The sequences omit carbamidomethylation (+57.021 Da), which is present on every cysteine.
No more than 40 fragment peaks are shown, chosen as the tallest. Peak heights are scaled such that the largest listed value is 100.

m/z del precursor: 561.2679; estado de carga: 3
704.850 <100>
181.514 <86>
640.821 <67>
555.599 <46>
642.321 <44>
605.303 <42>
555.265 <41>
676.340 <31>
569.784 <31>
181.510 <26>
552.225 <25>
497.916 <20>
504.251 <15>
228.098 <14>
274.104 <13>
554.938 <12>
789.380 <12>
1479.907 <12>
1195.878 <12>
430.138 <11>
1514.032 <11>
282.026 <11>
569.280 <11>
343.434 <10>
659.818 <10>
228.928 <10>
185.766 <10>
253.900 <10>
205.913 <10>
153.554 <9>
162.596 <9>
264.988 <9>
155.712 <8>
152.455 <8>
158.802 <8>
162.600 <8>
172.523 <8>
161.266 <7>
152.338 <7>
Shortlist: {"DGTGAAAGSSHKPTPGDR": "fairly confident, 90%"}
Modifications: none; Formula: C67H108N24O27; Calculated mass: 1680.7816 Da; Mass error: +0.2 ppm; Neutral mass: 1680.782 Da; Order not fixed by the main ion series: D1-T3, G8-K12, P13-R18
Peak identities: 274.104 -> b3, 555.265 -> precursor-H2O^3+, 555.599 -> precursor-H2O^3+ isotope, 569.784 -> y11^2+, 605.303 -> y12^2+, 640.821 -> y13^2+, 642.321 -> y6, 676.340 -> y14^2+, 704.850 -> y15^2+

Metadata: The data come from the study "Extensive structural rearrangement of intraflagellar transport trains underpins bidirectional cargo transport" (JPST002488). The sample was sourced from Chlamydomonas reinhardtii. Conditions of this sample: strain: CC-4422 (dhc1b-3, mt+); genotype: dhc1b-3 temperature-sensitive dynein-2 heavy chain mutant; material: cilia; treatment: 34 °C for 10 hours, in situ DSSO cross-linking; medium: Tris-acetate-phosphate (TAP); extract: DSSO cross-linked peptides, size exclusion chromatography fraction; fraction: SEC B12. Cleavage enzyme: trypsin. Spectrometer: Orbitrap Eclipse.